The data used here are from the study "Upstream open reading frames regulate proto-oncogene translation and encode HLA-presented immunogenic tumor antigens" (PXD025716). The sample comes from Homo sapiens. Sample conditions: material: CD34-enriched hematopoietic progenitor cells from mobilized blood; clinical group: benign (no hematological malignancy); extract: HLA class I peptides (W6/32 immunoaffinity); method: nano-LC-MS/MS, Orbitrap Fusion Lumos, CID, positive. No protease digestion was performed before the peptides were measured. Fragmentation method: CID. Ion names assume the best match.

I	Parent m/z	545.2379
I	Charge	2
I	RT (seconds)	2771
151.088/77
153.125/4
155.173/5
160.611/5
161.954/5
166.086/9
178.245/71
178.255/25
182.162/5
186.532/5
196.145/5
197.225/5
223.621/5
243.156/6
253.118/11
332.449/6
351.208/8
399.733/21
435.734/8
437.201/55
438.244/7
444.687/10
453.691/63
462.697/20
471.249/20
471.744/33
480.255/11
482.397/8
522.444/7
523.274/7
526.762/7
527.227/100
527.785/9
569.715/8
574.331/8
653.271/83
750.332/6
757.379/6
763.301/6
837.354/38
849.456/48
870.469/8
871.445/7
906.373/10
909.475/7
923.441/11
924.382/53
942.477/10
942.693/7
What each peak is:
166.086,y1
253.118,y2
437.201,y4
653.271,b5
837.354,b7
924.382,b8
462.697,b8++
906.373,b8-H2O
453.691,b8-H2O++
Best match: RM(+15.99)FSDPSSF - 99%
Mods: oxidation on M2; Molecular formula: C47H68N12O16S; Precursor mass error: +1.4 ppm; Explained intensity: 36%; Backbone bonds with an ion: 3 of 8; Protein match: Zinc finger protein 668 (ZNF668, Q96K58); Location: 287-295; Measured neutral mass: 1088.461 Da; Order not shown by the fragments: R1-D5, P6-S7